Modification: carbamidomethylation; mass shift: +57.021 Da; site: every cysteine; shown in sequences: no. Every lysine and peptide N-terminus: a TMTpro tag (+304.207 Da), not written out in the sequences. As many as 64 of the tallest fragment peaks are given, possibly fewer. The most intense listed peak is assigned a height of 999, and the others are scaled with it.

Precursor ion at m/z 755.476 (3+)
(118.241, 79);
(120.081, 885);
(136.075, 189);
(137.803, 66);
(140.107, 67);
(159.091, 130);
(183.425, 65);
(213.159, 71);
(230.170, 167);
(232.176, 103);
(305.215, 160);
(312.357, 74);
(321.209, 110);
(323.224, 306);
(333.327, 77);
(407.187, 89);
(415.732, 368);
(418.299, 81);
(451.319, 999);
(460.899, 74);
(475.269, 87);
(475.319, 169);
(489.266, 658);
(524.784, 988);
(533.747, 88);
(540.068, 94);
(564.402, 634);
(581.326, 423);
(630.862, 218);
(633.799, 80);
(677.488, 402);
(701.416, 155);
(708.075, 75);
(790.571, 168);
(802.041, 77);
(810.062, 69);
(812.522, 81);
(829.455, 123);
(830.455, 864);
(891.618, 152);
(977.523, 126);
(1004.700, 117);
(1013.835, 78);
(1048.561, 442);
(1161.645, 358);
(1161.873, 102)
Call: GLPEEFALVLTLLLK
Certainty: 99%
Alternative assignments: -
Modifications: only the fixed ones
Formula: C96[13C]14H184N18[15N]4O27
Monoisotopic mass: 2263.4052 Da
Matched intensity: 52%
Bond coverage: 12 of 14
Order not shown by the fragments: G1-L2, P3-E4
Annotated peaks: 120.081 [immonium F], 213.159 [int LV], 305.215 [intact tag], 451.319 [y1], 475.319 [b2], 564.402 [y2], 677.488 [y3], 701.416 [b4], 790.571 [y4], 830.455 [b5], 891.618 [y5], 977.523 [b6], 1004.700 [y6], 1048.561 [b7], 1161.645 [b8]

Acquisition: The sample material stems from Homo sapiens. The digest was prepared with trypsin. Instrument = Orbitrap Exploris 480; fragmentation = HCD.